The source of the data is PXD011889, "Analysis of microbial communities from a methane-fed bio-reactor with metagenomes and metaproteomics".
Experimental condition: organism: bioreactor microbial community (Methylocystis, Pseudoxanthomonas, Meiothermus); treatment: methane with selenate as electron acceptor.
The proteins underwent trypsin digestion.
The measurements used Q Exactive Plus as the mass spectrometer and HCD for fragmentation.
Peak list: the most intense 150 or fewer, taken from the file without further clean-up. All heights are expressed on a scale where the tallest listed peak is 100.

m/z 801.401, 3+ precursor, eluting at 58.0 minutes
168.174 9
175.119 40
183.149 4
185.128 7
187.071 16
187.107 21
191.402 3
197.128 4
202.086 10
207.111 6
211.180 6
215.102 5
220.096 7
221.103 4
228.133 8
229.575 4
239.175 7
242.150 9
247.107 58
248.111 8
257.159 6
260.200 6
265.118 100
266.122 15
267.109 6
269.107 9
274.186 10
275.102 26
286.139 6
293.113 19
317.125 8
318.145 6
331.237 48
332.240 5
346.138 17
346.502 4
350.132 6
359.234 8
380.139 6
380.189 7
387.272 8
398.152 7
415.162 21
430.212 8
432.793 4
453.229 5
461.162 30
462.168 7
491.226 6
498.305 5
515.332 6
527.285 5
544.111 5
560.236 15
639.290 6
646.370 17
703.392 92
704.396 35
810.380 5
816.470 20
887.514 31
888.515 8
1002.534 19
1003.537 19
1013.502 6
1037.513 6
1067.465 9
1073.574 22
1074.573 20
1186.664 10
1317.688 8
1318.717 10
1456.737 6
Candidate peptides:
- EYADVQLEHMLADALGMQLVR (secure)
Modified residues: none
Intensity explained: 72%
Bond coverage: 13 of 20
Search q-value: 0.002
Protein: 3-isopropylmalate dehydrogenase (leuB2, A0A9W6LQL4)
Neutral mass: 2401.181 Da
Annotation: 175.119: y1, 274.186: y2, 387.272: y3, 515.332: y4, 646.370: y5, 703.392: y6, 816.470: y7, 887.514: y8, 1002.534: y9, 1073.574: y10, 1186.664: y11, 1317.688: y12, 293.113: b2, 257.159: y2-NH3, 498.305: y4-NH3, 275.102: b2-H2O, 346.138: b3-H2O, 461.162: b4-H2O, 560.236: b5-H2O, 1067.465: b9-H2O, 265.118: a2, 185.128: int LA, 187.071: int AD, 187.107: int DV-CO, 215.102: int DV, 228.133: int VQ, 242.150: int QL, 267.109: int EH, 269.107: int HM, 286.139: int ADV, 317.125: int GMQ, 350.132: int YAD, 380.139: int EHM-H2O, 398.152: int EHM, 430.212: int LGMQ, 453.229: int HMLA, 266.122: a2 M+1, 462.168: b4-H2O M+1, 704.396: y6 M+1, 888.515: y8 M+1, 1003.537: y9 M+1, 1074.573: y10 M+1